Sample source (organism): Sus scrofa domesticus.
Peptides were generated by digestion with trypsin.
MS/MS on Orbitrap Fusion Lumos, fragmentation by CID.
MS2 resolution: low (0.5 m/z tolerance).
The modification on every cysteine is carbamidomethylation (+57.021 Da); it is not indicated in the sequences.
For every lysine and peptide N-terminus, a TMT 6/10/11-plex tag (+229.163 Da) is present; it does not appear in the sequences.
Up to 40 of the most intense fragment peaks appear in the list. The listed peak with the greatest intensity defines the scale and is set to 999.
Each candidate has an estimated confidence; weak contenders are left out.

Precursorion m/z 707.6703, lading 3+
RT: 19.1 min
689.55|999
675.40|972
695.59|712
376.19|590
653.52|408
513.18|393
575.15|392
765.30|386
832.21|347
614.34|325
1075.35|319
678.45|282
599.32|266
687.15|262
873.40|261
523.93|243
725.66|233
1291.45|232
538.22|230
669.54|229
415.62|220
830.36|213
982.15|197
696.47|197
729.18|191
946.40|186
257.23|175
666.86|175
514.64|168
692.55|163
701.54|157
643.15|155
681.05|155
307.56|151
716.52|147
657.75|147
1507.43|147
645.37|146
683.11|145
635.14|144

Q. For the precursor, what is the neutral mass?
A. That works out to 2119.989 Da: (m/z − 1.00728) × 3.

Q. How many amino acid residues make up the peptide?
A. Residue count: 14.

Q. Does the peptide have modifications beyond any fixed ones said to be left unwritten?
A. None to report.

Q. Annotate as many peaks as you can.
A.
m/z 376.19: y1
m/z 513.18: y2
m/z 257.23: y2++
m/z 614.34: y3
m/z 307.56: y3++
m/z 729.18: y4
m/z 830.36: y5
m/z 415.62: y5++
m/z 523.93: y7++
m/z 645.37: y9++
m/z 575.15: b3
m/z 832.21: b5
m/z 946.40: b6
m/z 1075.35: b7
m/z 538.22: b7++
m/z 1291.45: b9
m/z 1507.43: b11
m/z 873.40: b13++
m/z 514.64: y7-H2O++

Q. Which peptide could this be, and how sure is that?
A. TEDQENESETDTHK
Confidence: high, 99%

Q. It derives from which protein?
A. Brain enriched myelin associated protein 1 (BCAS1, A0A8D1PAP9), residues 11 to 24; the same sequence is also encoded elsewhere (other genes: 1).

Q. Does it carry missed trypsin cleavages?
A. None were missed.

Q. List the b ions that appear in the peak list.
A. b3, b5, b6, b7, b9, b11 and b13.